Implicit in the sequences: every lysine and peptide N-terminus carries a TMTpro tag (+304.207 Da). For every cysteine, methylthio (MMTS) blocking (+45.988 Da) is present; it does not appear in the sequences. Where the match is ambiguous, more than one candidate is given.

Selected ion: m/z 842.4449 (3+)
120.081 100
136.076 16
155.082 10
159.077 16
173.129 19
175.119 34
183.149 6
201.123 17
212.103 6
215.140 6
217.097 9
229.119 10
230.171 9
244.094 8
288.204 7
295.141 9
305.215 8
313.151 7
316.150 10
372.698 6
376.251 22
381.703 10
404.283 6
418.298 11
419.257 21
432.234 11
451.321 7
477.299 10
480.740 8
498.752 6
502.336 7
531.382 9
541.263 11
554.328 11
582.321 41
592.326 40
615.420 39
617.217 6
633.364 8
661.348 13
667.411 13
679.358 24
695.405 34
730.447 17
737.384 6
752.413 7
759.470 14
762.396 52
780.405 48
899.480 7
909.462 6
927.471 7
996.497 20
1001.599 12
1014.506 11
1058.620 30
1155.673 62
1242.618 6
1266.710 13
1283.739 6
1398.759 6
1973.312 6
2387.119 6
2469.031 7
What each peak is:
y1	175.119
y2	288.204
y4	502.336
y5	615.420
y6	730.447
y9	1001.599
y10	1058.620
y11	1155.673
y12	1283.739
y13	1398.759
b1	376.251
b2	477.299
b3	592.326
b4	679.358
b5	780.405
b6	927.471
b7	1014.506
b9	1242.618
y12-NH3	1266.710
y12-H2O++	633.364
b4-H2O	661.348
b5-H2O	762.396
b6-H2O	909.462
b7-H2O	996.497
a5	752.413
a6	899.480
internal PG	155.082
internal GT	159.077
internal SL-CO	173.129
internal SL	201.123
internal PGG	212.103
internal TL	215.140
internal LD	229.119
internal DQ	244.094
internal PGGT	313.151
internal SLD	316.150
internal PGGTLD	541.263
imm F	120.081
whole tag	305.215
Shortlist:
* ATDSTFSLDQPGGTLDLTLIR: 0.99
PTMs: only the fixed ones; Elemental formula: C104[13C]7H182N26[15N]2O38; Precursor error: -8.6 ppm; Backbone bonds with an ion: 17 of 20; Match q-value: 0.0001; From protein: Transcription intermediary factor 1-beta (TRIM28, Q13263); Location: 724-744; Protein's organism: Homo sapiens; Measured neutral mass: 2524.313 Da

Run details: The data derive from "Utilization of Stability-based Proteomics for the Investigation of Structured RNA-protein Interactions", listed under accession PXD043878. The sample analysed here came from Homo sapiens. Experimental condition: strain: LNCaP; material: nuclear lysate. Protease: trypsin. Mass spectrometer: Orbitrap Exploris 480. Fragmentation method: HCD.